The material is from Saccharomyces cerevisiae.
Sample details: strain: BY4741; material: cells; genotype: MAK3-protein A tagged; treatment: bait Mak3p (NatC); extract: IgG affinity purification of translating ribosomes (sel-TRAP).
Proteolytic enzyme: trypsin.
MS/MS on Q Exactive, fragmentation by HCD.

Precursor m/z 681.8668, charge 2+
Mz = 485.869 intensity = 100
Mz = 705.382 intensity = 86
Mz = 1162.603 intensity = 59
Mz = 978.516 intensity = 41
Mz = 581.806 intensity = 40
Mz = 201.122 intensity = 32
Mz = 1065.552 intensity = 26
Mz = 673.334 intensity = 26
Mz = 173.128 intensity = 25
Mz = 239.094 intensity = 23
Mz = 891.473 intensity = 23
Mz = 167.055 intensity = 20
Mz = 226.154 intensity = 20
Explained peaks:
- y(6)+, 705.38
- y(8)+ +SV, 891.47
- y(9)+ +S, 978.52
- y(10)+ +S, 1065.55
- y(11)+ +P, 1162.60
- y(11)++, 581.81
- b(2)+ +VT, 201.12
- a(2)+, 173.13
Top hit: VTPSSSVTTLNTR (high, 90%)
PTMs: none | Molecular formula: C56H99N17O22 | Matched intensity: 64% | Backbone bonds with an ion: 5 of 12 | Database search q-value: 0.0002 | Residues the ladder does not order: V1-T2, S6-V7, T8-R13